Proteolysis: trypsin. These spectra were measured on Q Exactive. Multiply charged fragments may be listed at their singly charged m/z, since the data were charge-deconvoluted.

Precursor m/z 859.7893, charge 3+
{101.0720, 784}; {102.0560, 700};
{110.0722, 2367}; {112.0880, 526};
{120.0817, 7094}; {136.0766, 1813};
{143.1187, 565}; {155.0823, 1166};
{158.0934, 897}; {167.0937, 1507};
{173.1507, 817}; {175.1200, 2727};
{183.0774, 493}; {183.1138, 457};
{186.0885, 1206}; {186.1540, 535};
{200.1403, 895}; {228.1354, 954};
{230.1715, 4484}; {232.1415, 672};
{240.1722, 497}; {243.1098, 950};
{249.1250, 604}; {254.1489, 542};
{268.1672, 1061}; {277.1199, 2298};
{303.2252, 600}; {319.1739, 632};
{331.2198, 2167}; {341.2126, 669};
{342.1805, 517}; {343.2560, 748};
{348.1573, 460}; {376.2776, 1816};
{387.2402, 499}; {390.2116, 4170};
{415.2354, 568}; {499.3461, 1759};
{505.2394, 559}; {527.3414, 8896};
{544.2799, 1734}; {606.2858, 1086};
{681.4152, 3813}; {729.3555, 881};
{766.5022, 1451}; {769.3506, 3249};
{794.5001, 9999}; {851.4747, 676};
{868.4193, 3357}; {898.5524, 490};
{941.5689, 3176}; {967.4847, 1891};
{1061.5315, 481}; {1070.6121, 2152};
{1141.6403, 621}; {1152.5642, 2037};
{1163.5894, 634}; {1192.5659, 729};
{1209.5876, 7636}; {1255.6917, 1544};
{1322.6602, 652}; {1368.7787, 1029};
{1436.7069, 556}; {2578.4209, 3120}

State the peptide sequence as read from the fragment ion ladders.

The 3+ precursor at m/z 859.7893 corresponds to a neutral mass of 2576.346 Da.

Reading the y ions from the C-terminus, with water plus a proton (19.018) as the start:
y1 175.1200: +156.1022 = R
y2 232.1415: +57.0215 = G
y3 319.1739: +87.0324 = S
y4 390.2116: +71.0377 = A
y5 505.2394: +115.0278 = D
y6 606.2858: +101.0464 = T
y7 769.3506: +163.0648 = Y
y8 868.4193: +99.0687 = V
y9 967.4847: +99.0654 = V
y11 1152.5642: +185.0795 = a mass that would fit A + N, or G + Q
y12 1209.5876: +57.0234 = G
y14 1436.7069: +227.1193 = a mass that would fit A + R, or L/I + N, or Q + V
Remainder from the last y ion to MH+: 1140.65 = an open gap

The b series is read from the N-terminus and starts from a proton (1.007):
b1 331.2198: +330.2125 = T with the terminal +229.16
b3 527.3414: +196.1216 = a mass that would fit P + V
b5 681.4152: +154.0738 = a mass that would fit G + P
b6 794.5001: +113.0849 = L/I
b7 941.5689: +147.0688 = F
b8 1070.6121: +129.0432 = E
b9 1141.6403: +71.0282 = A
b10 1255.6917: +114.0514 = N
b11 1368.7787: +113.0870 = L/I

Reading, N- to C-terminus: (+229.16)-T[196.1216][154.0738]LFEANLG[185.0795]VVYTDASGR (unresolved stretches are given as masses). L = Leu or Ile.

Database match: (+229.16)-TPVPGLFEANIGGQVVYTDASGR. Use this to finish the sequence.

Gap 196.1216 -> PV (196.121)
Gap 154.0738 -> PG (154.074)
Gap 185.0795 -> GQ (185.080)
The whole peptide comes to 2576.344 Da, against 2576.346 measured.

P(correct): 99%
Fragment annotation:
175.1200 → y1
232.1415 → y2
319.1739 → y3
390.2116 → y4
505.2394 → y5
606.2858 → y6
769.3506 → y7
868.4193 → y8
967.4847 → y9
1152.5642 → y11
1209.5876 → y12
1436.7069 → y14
331.2198 → b1
527.3414 → b3
681.4152 → b5
794.5001 → b6
941.5689 → b7
1070.6121 → b8
1141.6403 → b9
1255.6917 → b10
1368.7787 → b11
158.0934 → y1-NH3
1192.5659 → y12-NH3
303.2252 → a1
499.3461 → a3
766.5022 → a6
155.0823 → internal-PG
186.0885 → internal-AN
200.1403 → internal-NI-CO
228.1354 → internal-NI
243.1098 → internal-GGQ
249.1250 → internal-FE-CO
254.1489 → internal-VPG
268.1672 → internal-PGL
277.1199 → internal-FE
342.1805 → internal-NIGG
348.1573 → internal-FEA
415.2354 → internal-PGLF
544.2799 → internal-PGLFE
101.0720 → imm(Q)
102.0560 → imm(E)
112.0880 → imm(R-NH3)
120.0817 → imm(F)
136.0766 → imm(Y)
230.1715 → whole tag